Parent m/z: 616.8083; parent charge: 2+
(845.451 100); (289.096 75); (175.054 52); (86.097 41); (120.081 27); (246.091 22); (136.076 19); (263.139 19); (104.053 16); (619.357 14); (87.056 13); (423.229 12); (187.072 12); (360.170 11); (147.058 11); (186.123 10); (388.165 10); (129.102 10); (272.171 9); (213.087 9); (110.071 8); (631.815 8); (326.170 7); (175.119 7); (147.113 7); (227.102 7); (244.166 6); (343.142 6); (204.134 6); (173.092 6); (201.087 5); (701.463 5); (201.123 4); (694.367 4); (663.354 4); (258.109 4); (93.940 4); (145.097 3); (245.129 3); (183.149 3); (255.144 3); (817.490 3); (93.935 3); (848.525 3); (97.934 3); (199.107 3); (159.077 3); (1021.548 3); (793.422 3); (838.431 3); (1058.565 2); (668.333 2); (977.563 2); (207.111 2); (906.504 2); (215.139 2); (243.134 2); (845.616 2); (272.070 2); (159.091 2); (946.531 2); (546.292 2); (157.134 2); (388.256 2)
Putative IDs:
  (+43.01)-MNVPESFLPR - 90%
PTMs: carbamylation on the N-terminus
Chemical formula: C54H85N15O16S
Calculated monoisotopic mass: 1231.6019 Da
Bonds covered: 6 of 9
Protein's organism: Nematostella vectensis
Precursor neutral mass: 1231.602 Da
Order taken from the database: P4-E5, S6-L8
Peaks accounted for:
y1+: 175.119
y2+: 272.171
y5+: 619.357
y7+: 845.451
y7++: 423.229
y9+: 1058.565
b1+: 175.054
b2+: 289.096
b3+: 388.165
y2-NH3+: 255.144
b2-NH3+: 272.070
a1+: 147.058
a3+: 360.170
PE-CO internal: 199.107
PE internal: 227.102
VPE internal: 326.170
imm(L/I): 86.097
imm(N): 87.056
imm(M): 104.053
imm(F): 120.081

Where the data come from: The specimen is from Nematostella vectensis. Proteins were digested with trypsin. The spectra come from Q Exactive, and fragmentation was by HCD.